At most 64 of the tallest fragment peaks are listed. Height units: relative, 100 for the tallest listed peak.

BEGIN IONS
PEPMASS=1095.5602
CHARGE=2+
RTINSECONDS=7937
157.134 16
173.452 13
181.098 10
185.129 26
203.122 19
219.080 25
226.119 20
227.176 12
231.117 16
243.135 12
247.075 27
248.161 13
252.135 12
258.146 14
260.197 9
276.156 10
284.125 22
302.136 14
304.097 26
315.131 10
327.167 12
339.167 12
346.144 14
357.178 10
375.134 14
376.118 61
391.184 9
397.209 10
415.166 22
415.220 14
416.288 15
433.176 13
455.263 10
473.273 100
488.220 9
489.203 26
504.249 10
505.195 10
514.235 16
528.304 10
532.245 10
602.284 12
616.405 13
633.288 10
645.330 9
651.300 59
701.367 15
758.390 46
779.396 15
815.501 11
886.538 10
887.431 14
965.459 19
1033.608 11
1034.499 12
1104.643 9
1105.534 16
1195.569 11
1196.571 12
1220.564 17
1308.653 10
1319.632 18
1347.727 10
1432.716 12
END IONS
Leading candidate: MVDSVLLLVDAFEGPMPQTK
Conf.: secure
Mods: none
Molecular formula: C98H160N22O30S2
Calculated monoisotopic mass: 2189.1112 Da
Mass error: -2.4 ppm
Intensity explained: 44%
Bond coverage: 14 of 19
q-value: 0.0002
Source protein: Large ribosomal subunit assembly factor BipA (typA, D5RAP1)
Measured neutral mass: 2189.106 Da
Fragment ions: a2 at 203.122, PQ internal at 226.119, LL internal at 227.176, b2 at 231.117, y2 at 248.161, EGP internal at 284.125, VDS internal at 302.136, PQT internal at 327.167, b3 at 346.144, b4-H2O at 415.166, DSVL internal at 415.220, b4 at 433.176, y4-H2O at 455.263, y4 at 473.273, a5 at 504.249, b5-H2O at 514.235, b5 at 532.245, b6 at 645.330, y6 at 701.367, y7 at 758.390, y8 at 887.431, y9 at 1034.499, y10 at 1105.534, y11 at 1220.564, y12 at 1319.632
Looks chimeric with: IAMGDPTASSSAIAELTNMLLVMGEKPYDEK [z=3] - b2 at 185.129, y2 at 276.156, y3 at 391.184, b5 at 488.220, y5 at 651.300, y6 at 779.396, y8 at 965.459, y10 at 1195.569, y11 at 1308.653

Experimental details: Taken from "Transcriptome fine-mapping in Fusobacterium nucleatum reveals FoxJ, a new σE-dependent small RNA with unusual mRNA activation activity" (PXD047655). Sample organism: Fusobacterium nucleatum subsp. nucleatum ATCC 23726. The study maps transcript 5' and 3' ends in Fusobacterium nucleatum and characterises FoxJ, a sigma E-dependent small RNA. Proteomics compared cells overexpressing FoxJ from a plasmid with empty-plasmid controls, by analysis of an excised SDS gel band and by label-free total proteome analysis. Experimental condition: strain: ATCC 23726; material: cells; genome: NZ_CP028109.1. Digestion: trypsin. Recorded with HCD fragmentation (instrument: Orbitrap Fusion).